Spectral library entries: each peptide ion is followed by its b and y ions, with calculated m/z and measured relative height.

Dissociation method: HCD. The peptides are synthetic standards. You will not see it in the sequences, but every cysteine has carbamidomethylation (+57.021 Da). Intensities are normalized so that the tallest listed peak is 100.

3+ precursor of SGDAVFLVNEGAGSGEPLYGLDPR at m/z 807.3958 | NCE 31
175.1190 11 y(1)
260.0877 3 b(3)
272.1717 100 y(2)
331.1248 9 b(4)
387.1987 2 y(3)
430.1932 9 b(5)
465.7558 7 y(8)++
557.3042 9 y(5)
577.2617 4 b(6)
690.3457 3 b(7)
720.3675 10 y(6)
759.3652 1 y(15)++
789.4141 1 b(8)
903.4570 4 b(9)
930.5043 23 y(8)
1032.4996 3 b(10)
1089.5211 1 b(11)
1116.5684 4 y(10)
1260.6219 1 y(12)
1388.6804 2 y(14)

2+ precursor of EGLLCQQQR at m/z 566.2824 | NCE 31
175.1190 26 y(1)
187.0713 49 b(2)
300.1554 32 b(3)
303.1775 13 y(2)
360.1663 7 y(5)++
416.7083 12 y(6)++
431.2361 17 y(3)
473.2504 3 y(7)++
559.2947 37 y(4)
573.2701 1 b(5)
701.3287 2 b(6)
719.3253 100 y(5)
832.4094 43 y(6)
945.4935 9 y(7)
957.4459 1 b(8)
1002.5150 1 y(8)

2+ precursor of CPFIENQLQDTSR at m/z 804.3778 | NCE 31
175.1190 100 y(1)
262.1510 5 y(2)
363.1987 14 y(3)
478.2256 3 y(4)
606.2842 4 y(5)
647.2858 3 b(5)
719.3682 6 y(6)
724.3624 2 y(12)++
847.4268 1 y(7)
961.4697 12 y(8)
1090.5123 11 y(9)
1203.5964 7 y(10)
1350.6648 5 y(11)

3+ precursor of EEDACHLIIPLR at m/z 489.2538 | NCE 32
175.1190 54 y(1)
193.1315 21 y(3)++
249.6736 2 y(4)++
259.0925 5 b(2)
288.2030 6 y(2)
374.1194 1 b(3)
385.2558 100 y(3)
428.1687 4 b(7)++
431.2871 9 y(7)++
498.3398 32 y(4)
511.3024 15 y(8)++
541.2527 2 b(9)++
546.8210 11 y(9)++
604.3344 38 y(10)++
611.4239 37 y(5)
668.8557 2 y(11)++
724.5080 32 y(6)
742.2461 1 b(6)
861.5669 5 y(7)
1021.5975 1 y(8)

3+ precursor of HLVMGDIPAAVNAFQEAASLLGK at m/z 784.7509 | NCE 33
147.1128 4 y(1)
204.1343 24 y(2)
241.1332 2 b(4)++
251.1503 21 b(2)
317.2183 15 y(3)
350.2187 10 b(3)
383.6995 5 b(7)++
430.3024 8 y(4)
432.2258 22 b(8)++
467.7444 18 b(9)++
481.2592 6 b(4)
503.2629 13 b(10)++
517.3344 17 y(5)
532.2928 1 y(10)++
538.2806 2 b(5)
552.7972 3 b(11)++
588.3715 14 y(6)
609.8186 1 b(12)++
645.3372 15 b(13)++
653.3076 36 b(6)
659.4086 17 y(7)
718.8714 1 b(14)++
766.3916 100 b(7)
788.4512 24 y(8)
793.9305 2 y(16)++
847.4219 2 b(16)++
863.4444 1 b(8)
916.5098 20 y(9)
934.4815 23 b(9)
936.4967 3 y(19)++
1005.5186 42 b(10)
1063.5782 27 y(10)
1104.5870 12 b(11)
1134.6154 12 y(11)
1218.6300 3 b(12)
1248.6583 21 y(12)
1289.6671 6 b(13)
1347.7267 5 y(13)
1418.7638 2 y(14)
1436.7355 3 b(14)
1489.8009 1 y(15)
1564.7941 1 b(15)
1586.8536 1 y(16)